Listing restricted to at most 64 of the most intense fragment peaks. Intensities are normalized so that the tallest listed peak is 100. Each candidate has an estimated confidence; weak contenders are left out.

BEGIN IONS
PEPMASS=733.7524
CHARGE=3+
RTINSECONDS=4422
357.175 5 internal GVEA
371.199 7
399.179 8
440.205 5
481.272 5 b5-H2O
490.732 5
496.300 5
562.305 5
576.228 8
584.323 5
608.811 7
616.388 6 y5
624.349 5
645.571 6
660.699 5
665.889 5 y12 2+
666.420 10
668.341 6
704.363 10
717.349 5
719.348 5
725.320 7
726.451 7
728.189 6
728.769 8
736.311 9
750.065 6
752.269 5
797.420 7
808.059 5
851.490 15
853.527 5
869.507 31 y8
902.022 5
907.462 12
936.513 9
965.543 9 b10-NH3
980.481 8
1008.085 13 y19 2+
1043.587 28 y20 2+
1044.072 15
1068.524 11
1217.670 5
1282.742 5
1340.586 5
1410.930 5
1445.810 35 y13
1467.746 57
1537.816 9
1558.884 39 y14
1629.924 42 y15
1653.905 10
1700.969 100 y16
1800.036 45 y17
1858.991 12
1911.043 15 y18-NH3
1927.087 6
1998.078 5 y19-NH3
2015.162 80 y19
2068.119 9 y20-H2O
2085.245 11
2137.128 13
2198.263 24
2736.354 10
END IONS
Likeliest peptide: IASQVAALDLGYKPGVEAIRK
Reliability: near certain, 99%
Formula: C99H167N27O29
Theoretical neutral mass: 2198.2423 Da
Precursor mass error: -3.1 ppm
Cleavages seen: 10 of 20
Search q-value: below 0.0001
Order taken from the database: S3-Q4, L10-K13, P14-V16, E17-K21

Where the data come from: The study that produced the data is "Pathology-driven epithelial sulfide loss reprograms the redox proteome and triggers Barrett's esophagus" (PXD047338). The sample is from Homo sapiens. Recorded for this sample: material: esophageal biopsy. Digestion was done with trypsin. The experiment used timsTOF Pro 2 as its mass spectrometer.